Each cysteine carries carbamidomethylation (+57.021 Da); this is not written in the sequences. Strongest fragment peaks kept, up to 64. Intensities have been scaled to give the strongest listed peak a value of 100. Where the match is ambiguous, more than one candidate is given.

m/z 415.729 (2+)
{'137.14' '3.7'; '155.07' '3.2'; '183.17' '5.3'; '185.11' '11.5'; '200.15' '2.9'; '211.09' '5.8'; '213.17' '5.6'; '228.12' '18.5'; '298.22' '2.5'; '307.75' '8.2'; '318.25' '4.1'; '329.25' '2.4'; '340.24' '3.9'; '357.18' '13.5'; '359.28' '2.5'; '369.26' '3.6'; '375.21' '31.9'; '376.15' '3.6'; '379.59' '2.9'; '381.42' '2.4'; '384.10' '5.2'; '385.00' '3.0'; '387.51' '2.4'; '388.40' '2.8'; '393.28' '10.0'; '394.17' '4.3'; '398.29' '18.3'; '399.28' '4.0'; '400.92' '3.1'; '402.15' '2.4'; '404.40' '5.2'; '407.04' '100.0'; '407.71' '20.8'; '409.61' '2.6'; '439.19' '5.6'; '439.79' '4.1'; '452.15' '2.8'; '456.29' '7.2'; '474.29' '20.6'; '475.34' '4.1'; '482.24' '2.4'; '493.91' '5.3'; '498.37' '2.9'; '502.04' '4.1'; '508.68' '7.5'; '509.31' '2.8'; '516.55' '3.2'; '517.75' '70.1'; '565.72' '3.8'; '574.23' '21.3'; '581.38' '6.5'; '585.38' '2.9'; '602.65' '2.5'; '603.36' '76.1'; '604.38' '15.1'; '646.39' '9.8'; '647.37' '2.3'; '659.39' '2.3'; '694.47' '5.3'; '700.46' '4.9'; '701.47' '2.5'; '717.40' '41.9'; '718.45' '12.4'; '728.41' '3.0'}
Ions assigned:
y1 +K[+8.0142]: 155.07
y2 +Y: 318.25
y3 +G: 375.21
y4 +V: 474.29
y5 +E: 603.36
y6 +N: 717.40
b2 +LN: 228.12
b3 +E: 357.18
b4 +V: 456.29
y1-H2O: 137.14
y5-H2O: 585.38
b2-NH3: 211.09
b3-NH3: 340.24
b4-NH3: 439.19
b6-NH3: 659.39
a2: 200.15
a3: 329.25
precursor-H2O 2+: 407.04
precursor-NH3 2+: 407.71
y3 M+1: 376.15
y4 M+1: 475.34
y5 M+1: 604.38
y6 M+1: 718.45
Proposed sequence: LNEVGYK[+8.0142] [99%]
Formula: C31[13C]6H59N7[15N]2O12
Calculated monoisotopic mass: 829.4425 Da
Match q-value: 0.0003
Protein match: Carbamoyl phosphate synthase large chain (carB, A6QGA4)
Protein positions: 957-963
Protein's organism: Staphylococcus aureus
Measured neutral mass: 829.443 Da

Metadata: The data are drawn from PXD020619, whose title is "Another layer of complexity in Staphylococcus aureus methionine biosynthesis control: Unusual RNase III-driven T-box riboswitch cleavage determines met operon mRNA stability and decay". Origin (species): Staphylococcus aureus subsp. aureus str. Newman. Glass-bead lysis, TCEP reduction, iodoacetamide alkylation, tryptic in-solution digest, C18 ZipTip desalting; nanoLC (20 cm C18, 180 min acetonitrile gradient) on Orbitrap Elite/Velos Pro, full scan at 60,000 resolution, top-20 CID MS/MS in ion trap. The proteins were cleaved with trypsin. Fragmentation = CID. Fragment m/z values are accurate only to about 0.5.